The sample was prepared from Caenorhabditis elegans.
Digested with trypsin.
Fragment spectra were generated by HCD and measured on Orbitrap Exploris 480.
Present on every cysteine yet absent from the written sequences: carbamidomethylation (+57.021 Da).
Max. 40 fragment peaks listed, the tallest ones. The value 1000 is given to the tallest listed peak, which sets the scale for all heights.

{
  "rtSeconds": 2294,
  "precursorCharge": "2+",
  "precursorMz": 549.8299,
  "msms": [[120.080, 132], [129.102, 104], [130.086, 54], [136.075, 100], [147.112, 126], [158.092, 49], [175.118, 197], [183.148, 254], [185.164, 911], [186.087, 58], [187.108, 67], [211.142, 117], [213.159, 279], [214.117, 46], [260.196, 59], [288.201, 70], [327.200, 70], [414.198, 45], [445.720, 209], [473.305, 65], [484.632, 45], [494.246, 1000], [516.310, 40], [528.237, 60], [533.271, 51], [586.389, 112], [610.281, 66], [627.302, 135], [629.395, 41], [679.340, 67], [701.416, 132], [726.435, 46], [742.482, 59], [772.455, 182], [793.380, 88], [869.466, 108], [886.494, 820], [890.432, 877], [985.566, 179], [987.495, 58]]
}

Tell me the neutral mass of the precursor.
First m/z − 1.00728, then × 2: 1097.645 Da.

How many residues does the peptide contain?
Residues: 10.

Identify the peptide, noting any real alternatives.
IVNADLNVLK
Posterior probability: 99%

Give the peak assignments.
129.102 [y1-H2O]; 130.086 [y1-NH3]; 147.112 [y1]; 158.092 [int. NA-CO]; 185.164 [a2]; 186.087 [int. NA]; 213.159 [b2]; 214.117 [int. VN]; 260.196 [y2]; 327.200 [b3]; 414.198 [int. NADL]; 473.305 [y4]; 586.389 [y5]; 701.416 [y6]; 772.455 [y7]; 869.466 [y8-NH3]; 886.494 [y8]; 985.566 [y9]

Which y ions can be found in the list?
y1, y2, y4, y5, y6, y7, y8 and y9.

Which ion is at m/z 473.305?
Ion y4 is the peak at m/z 473.305: the last 4 residues (NVLK), charge 1+.

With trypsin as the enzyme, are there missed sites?
No site was missed.